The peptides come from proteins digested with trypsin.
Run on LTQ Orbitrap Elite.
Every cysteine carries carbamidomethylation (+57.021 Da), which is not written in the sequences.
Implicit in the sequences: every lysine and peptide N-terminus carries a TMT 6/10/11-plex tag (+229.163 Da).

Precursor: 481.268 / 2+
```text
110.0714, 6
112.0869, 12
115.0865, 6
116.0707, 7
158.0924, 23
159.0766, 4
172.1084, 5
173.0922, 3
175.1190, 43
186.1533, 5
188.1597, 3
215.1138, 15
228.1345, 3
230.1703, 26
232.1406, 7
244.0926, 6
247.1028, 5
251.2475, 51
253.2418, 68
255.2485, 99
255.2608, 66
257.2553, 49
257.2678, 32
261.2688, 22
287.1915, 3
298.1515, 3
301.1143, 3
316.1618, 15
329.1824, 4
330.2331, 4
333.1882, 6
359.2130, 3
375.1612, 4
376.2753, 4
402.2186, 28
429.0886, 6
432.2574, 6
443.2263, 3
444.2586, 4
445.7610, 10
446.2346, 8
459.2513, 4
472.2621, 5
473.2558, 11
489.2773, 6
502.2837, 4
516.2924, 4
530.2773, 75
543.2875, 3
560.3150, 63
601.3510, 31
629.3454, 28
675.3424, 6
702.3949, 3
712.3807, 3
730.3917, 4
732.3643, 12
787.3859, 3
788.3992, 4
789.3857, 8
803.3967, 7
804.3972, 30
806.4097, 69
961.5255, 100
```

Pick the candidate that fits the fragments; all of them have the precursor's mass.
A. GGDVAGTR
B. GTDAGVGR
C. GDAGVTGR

C (GDAGVTGR). Matches among the b and y ions: 5 for A, 5 for B and 13 for C.

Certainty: 0.99
Peak assignments: 112.0869: Imm-R-NH3, 158.0924: y1-NH3, 175.1190: y1, 215.1138: y2-NH3, 228.1345: int AGV, 230.1703: tag ion, 232.1406: y2, 244.0926: int DAG, 287.1915: b1, 316.1618: y3-NH3, 329.1824: int AGVT, 333.1882: y3, 402.2186: b2, 432.2574: y4, 472.2621: precursor-H2O^2, 473.2558: b3, 489.2773: y5, 502.2837: a4, 530.2773: b4, 543.2875: y6-NH3, 560.3150: y6, 601.3510: a5, 629.3454: b5, 675.3424: y7, 702.3949: a6, 712.3807: b6-H2O, 730.3917: b6, 961.5255: precursor